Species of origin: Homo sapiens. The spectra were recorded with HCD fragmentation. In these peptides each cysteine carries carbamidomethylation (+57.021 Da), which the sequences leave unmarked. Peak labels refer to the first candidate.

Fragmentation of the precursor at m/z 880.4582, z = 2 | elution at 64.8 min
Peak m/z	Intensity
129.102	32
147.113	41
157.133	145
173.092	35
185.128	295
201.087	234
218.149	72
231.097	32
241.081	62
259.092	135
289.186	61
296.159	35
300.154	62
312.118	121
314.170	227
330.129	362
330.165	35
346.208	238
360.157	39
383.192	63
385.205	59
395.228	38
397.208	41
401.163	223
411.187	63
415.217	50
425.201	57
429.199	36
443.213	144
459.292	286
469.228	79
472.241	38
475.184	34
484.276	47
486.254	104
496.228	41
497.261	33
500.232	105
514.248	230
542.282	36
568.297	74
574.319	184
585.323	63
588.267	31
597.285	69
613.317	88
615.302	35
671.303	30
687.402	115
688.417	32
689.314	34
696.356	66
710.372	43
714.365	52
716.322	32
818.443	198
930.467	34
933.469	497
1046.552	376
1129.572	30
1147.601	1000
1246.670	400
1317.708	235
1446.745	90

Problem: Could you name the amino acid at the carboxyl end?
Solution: Residue: lysine (K).

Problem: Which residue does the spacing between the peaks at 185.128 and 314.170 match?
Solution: The match is glutamate (E): gap 129.042, residue mass 129.043.

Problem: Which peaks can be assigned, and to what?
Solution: y1-H2O+ 129.102, y1+ 147.113, a2+ 157.133, int AE-CO 173.092, b2+ 185.128, int AE 201.087, y2+ 218.149, int EE-CO 231.097, int EE-H2O 241.081, int EE 259.092, y3+ 289.186, b3-H2O+ 296.159, int EAV 300.154, int AEE-H2O 312.118, b3+ 314.170, int AEE 330.129, int TLD 330.165, y4+ 346.208, int LDM 360.157, int AEEA 401.163, a4+ 415.217, b4-H2O+ 425.201, int EEAV 429.199, b4+ 443.213, y5+ 459.292, int DMLD 475.184, a5+ 486.254, b5+ 514.248, y6+ 574.319, a6+ 585.323, b6+ 613.317, y7+ 687.402, b7-H2O+ 696.356, b7+ 714.365, y8+ 818.443, y9+ 933.469, y10+ 1046.552, y11+ 1147.601, y12+ 1246.670, y13+ 1317.708, y14+ 1446.745

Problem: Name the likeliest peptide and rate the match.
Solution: {"LAEEAVTLDMLDLGAAK": 0.99}

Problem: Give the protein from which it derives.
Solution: ATP synthase F(1) complex subunit delta, mitochondrial (ATP5F1D, P30049), residues 115 to 131.